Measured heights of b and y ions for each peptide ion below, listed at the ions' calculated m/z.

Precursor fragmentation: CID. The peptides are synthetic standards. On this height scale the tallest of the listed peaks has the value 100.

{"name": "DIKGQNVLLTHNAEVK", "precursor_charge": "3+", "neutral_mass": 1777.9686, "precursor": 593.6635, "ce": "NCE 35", "ms2": [[767.405, 100, "b14^2"], [711.889, 98, "y13^2"], [775.936, 60, "y14^2"], [798.410, 36, "y7"], [246.181, 28, "y2"], [911.495, 28, "y8"], [697.363, 21, "y6"], [702.883, 17, "b13^2"], [755.405, 17, "b7"], [816.939, 17, "b15^2"], [560.304, 11, "y5"], [868.489, 11, "b8"], [1024.579, 11, "y9"], [399.709, 9, "y7^2"], [456.251, 9, "y8^2"], [512.793, 9, "y9^2"], [349.185, 8, "y6^2"], [378.206, 8, "b7^2"], [656.336, 8, "b6"], [562.327, 6, "y10^2"], [667.365, 6, "b12^2"], [229.118, 4, "b2"], [434.748, 4, "b8^2"], [542.293, 4, "b5"], [619.349, 4, "y11^2"], [981.573, 4, "b9"], [357.213, 2, "b3"], [446.261, 2, "y4"], [610.343, 2, "b11^2"], [683.378, 2, "y12^2"]]}

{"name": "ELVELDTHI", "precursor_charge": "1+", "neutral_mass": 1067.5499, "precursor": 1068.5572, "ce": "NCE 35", "ms2": [[937.463, 100, "b8"], [370.208, 21, "y3"], [598.320, 21, "y5"], [727.362, 21, "y6"], [800.404, 17, "b7"], [485.235, 16, "y4"], [826.430, 11, "y7"], [699.356, 6, "b6"], [939.515, 6, "y8"], [584.329, 5, "b5"], [471.245, 4, "b4"], [342.202, 2, "b3"]]}

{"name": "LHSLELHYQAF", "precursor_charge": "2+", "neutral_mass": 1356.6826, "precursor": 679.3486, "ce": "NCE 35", "ms2": [[596.809, 100, "b10^2"], [1107.547, 41, "y9"], [561.291, 34, "b9^2"], [251.150, 23, "b2"], [622.807, 17, "y10^2"], [830.452, 13, "b7"], [580.309, 10, "b5"], [993.515, 10, "b8"], [665.304, 9, "y5"], [778.388, 9, "y6"], [1020.515, 8, "y8"], [1121.574, 6, "b9"], [528.245, 5, "y4"], [693.393, 5, "b6"], [907.431, 5, "y7"], [338.182, 4, "b3"], [497.261, 4, "b8^2"], [347.200, 3, "b6^2"], [415.730, 3, "b7^2"], [237.123, 2, "y2"], [365.182, 2, "y3"], [1192.611, 1, "b10"]]}

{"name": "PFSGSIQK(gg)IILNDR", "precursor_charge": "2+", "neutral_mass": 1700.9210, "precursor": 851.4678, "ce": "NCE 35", "ms2": [[517.273, 100, "y4"], [630.357, 99, "y5"], [743.441, 64, "y6"], [1113.637, 61, "y8"], [1185.663, 57, "b10"], [729.407, 51, "y12^2"], [1072.579, 49, "b9"], [985.579, 47, "y7"], [404.189, 37, "y3"], [1298.747, 34, "b11"], [959.495, 28, "b8"], [1226.722, 21, "y9"], [802.941, 20, "y13^2"], [1457.807, 18, "y12"], [1370.775, 17, "y11"], [717.357, 13, "b7"], [1527.817, 12, "b13"], [1313.754, 10, "y10"], [290.146, 9, "y2"], [1412.790, 9, "b12"], [476.214, 7, "b5"], [613.864, 7, "y9^2"], [332.160, 6, "b3"], [589.298, 6, "b6"], [389.182, 5, "b4"], [685.891, 5, "y11^2"], [649.877, 4, "b11^2"], [657.380, 4, "y10^2"], [536.793, 3, "b9^2"], [557.322, 3, "y8^2"], [764.412, 2, "b13^2"], [245.128, 1, "b2"], [480.251, 1, "b8^2"], [593.335, 1, "b10^2"]]}

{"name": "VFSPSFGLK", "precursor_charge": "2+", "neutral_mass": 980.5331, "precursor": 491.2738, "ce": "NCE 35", "ms2": [[735.404, 100, "y7"], [247.144, 39, "b2"], [648.372, 21, "y6"], [334.176, 16, "b3"], [368.205, 5, "y7^2"], [882.472, 4, "y8"]]}

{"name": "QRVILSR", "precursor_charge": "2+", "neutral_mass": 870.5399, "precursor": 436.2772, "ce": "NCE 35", "ms2": [[372.248, 100, "y6^2"], [587.388, 100, "y5"], [610.404, 64, "b5"], [697.436, 64, "b6"], [175.119, 55, "y1"], [375.235, 55, "y3"], [488.319, 55, "y4"], [743.489, 36, "y6"], [244.663, 27, "y4^2"], [262.151, 27, "y2"], [285.167, 27, "b2"], [497.319, 27, "b4"], [349.221, 18, "b6^2"], [384.235, 9, "b3"]]}

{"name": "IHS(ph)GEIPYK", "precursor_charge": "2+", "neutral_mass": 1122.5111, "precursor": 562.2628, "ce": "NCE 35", "ms2": [[505.721, 100, "y8^2"], [407.229, 73, "y3"], [717.297, 47, "b6"], [873.375, 47, "y7"], [251.150, 38, "b2"], [520.313, 30, "y4"], [604.213, 22, "b5"], [706.377, 15, "y6"], [977.413, 7, "b8"], [310.176, 5, "y2"], [260.660, 4, "y4^2"], [418.149, 4, "b3"], [302.610, 2, "b5^2"], [814.349, 2, "b7"], [649.356, 1, "y5"]]}

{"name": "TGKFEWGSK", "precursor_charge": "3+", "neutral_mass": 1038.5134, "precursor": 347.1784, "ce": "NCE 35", "ms2": [[469.740, 100, "y8^2"], [291.166, 39, "y3"], [441.229, 25, "y7^2"], [375.184, 23, "b6^2"], [477.246, 20, "y4"], [447.211, 17, "b8^2"], [159.076, 10, "b2"], [234.145, 10, "y2"], [282.145, 10, "b5^2"], [147.113, 9, "y1"], [563.282, 9, "b5"], [239.126, 8, "y4^2"], [377.182, 3, "y6^2"], [403.695, 3, "b7^2"], [434.240, 3, "b4"], [287.171, 2, "b3"], [753.357, 2, "y6"], [217.624, 1, "b4^2"], [303.648, 1, "y5^2"]]}

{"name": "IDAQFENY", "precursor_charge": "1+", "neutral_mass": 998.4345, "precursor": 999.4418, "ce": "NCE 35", "ms2": [[818.368, 100, "b7"], [704.325, 61, "b6"], [575.282, 33, "b5"], [572.235, 28, "y4"], [771.331, 19, "y6"], [700.294, 14, "y5"], [428.214, 10, "b4"], [296.124, 3, "y2"], [300.155, 1, "b3"], [425.167, 1, "y3"]]}

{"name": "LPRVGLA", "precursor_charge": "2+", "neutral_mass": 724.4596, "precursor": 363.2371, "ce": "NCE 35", "ms2": [[306.695, 100, "y6^2"], [612.383, 100, "y6"], [318.713, 86, "b6^2"], [636.419, 66, "b6"], [523.335, 33, "b5"], [515.330, 32, "y5"], [203.139, 10, "y2"], [466.314, 9, "b4"], [211.144, 8, "b2"], [262.171, 5, "b5^2"], [260.160, 3, "y3"]]}